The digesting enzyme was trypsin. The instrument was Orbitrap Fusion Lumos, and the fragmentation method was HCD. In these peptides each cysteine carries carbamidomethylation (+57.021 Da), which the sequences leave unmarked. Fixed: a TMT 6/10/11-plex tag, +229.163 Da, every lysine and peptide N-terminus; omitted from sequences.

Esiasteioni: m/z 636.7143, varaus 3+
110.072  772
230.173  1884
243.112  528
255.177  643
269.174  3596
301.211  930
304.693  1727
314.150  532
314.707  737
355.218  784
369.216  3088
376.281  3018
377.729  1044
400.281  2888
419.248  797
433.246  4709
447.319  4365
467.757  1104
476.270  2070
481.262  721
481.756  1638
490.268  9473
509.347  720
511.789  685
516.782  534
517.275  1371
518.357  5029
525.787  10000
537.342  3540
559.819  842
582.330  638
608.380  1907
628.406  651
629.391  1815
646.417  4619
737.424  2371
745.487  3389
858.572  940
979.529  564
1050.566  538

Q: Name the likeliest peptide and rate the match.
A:
1. AVHAEQNALVQAAK, almost certain, 99%

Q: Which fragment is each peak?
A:
| m/z | ion |
|---|---|
| 376.281 | y_1 |
| 447.319 | y_2 |
| 518.357 | y_3 |
| 646.417 | y_4 |
| 745.487 | y_5 |
| 858.572 | y_6 |
| 301.211 | b_1 |
| 400.281 | b_2 |
| 537.342 | b_3 |
| 269.174 | b_3++ |
| 608.380 | b_4 |
| 304.693 | b_4++ |
| 737.424 | b_5 |
| 369.216 | b_5++ |
| 433.246 | b_6++ |
| 979.529 | b_7 |
| 490.268 | b_7++ |
| 1050.566 | b_8 |
| 525.787 | b_8++ |
| 582.330 | b_9++ |
| 628.406 | y_4-H2O |
| 629.391 | y_4-NH3 |
| 481.262 | b_7-H2O++ |
| 481.756 | b_7-NH3++ |
| 516.782 | b_8-H2O++ |
| 517.275 | b_8-NH3++ |
| 509.347 | a_3 |
| 243.112 | int QN |
| 314.150 | int QNA |
| 110.072 | immonium H |
| 230.173 | intact tag |

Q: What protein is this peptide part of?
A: CMP/dCMP deaminase zinc-binding (Dhaf_4824, B8FZ67), residues 79 to 92.

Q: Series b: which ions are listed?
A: b1, b2, b3, b4, b5, b6, b7, b8 and b9.

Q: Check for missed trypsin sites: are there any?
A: Zero.

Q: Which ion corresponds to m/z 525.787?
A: Peak at m/z 525.787, assigned b_8++: the first 8 residues (AVHAEQNA), charge 2+.